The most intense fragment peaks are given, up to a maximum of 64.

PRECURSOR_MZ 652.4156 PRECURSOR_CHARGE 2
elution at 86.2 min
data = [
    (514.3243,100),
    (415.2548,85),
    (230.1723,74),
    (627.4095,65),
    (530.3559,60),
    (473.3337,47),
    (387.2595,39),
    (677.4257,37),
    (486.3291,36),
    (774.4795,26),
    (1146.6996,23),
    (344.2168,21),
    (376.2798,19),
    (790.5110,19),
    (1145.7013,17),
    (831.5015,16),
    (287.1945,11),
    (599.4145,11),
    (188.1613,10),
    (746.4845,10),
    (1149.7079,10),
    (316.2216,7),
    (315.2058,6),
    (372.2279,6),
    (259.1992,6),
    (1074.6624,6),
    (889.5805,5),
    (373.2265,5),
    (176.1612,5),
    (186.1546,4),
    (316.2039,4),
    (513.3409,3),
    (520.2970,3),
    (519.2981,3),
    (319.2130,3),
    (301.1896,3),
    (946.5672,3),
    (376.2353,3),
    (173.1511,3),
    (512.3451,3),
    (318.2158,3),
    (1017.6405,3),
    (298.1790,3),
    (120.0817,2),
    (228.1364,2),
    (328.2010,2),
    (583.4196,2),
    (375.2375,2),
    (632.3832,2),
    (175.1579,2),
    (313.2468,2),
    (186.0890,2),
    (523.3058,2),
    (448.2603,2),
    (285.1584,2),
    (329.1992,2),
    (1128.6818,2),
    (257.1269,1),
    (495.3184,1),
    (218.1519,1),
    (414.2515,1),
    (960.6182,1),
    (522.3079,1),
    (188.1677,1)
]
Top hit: [TMT6plex]-GGAVLFGPK[TMT6plex] (prob. 99%)
Modified residues: a TMT 6/10/11-plex tag on the N-terminus and a TMT 6/10/11-plex tag on K9; Intensity explained: 82%; Bonds covered: 8 of 8; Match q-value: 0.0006; Source protein: Large ribosomal subunit protein uL4 (rplD, B8G1W7); Residues: 85-93; Taxon: Desulfitobacterium hafniense; Residues the ladder does not order: none
Assigned peaks: 514.3243: b4 | 415.2548: b3 | 230.1723: whole tag | 627.4095: b5 | 530.3559: y3 | 473.3337: y2 | 387.2595: a3 | 677.4257: y4 | 486.3291: a4 | 774.4795: b6 | 344.2168: b2 | 376.2798: y1 | 790.5110: y5 | 831.5015: b7 | 287.1945: b1 | 599.4145: a5 | 746.4845: a6 | 316.2216: a2 | 259.1992: a1 | 889.5805: y6 | 512.3451: y3-H2O | 1017.6405: y8 | 120.0817: immonium F | 228.1364: internal GAV | 960.6182: y7

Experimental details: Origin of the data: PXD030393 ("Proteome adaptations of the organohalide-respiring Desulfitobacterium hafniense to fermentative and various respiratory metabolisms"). Species of origin: Desulfitobacterium hafniense DCB-2. Experimental condition: strain: DCB-2; material: cells; extract: OFF-Gel peptide fraction; fraction: 12. The protease used was trypsin. Instrument used: Orbitrap Fusion Lumos. Fragmentation used: HCD.